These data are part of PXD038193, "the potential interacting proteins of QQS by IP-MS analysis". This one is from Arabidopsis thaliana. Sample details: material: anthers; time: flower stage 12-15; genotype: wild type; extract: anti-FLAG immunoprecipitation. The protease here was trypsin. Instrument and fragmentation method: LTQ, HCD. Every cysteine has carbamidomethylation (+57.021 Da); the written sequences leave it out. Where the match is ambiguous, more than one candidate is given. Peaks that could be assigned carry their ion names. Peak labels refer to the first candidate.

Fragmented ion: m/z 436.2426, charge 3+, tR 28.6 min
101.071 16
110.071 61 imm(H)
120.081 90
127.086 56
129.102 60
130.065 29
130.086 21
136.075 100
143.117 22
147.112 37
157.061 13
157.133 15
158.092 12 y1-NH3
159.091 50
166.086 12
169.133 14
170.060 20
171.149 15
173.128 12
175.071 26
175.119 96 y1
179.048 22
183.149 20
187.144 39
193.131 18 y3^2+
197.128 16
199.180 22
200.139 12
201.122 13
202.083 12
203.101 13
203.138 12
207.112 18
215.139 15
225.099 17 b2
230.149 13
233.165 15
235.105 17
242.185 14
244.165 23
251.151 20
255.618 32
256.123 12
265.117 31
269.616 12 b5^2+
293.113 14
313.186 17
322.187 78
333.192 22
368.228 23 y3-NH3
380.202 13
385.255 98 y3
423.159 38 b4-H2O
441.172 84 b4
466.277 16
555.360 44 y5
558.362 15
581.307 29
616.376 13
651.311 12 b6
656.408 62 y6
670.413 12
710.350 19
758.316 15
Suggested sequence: HSESPITGIPIR (99%)
Mods: none
Formula: C57H95N17O18
Mass error: +1.4 ppm
Explained intensity: 31%
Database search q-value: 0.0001
Observed mass: 1305.706 Da
Stretches of unproven order: H1-S2, E3-S4, G8-I9, P10-I11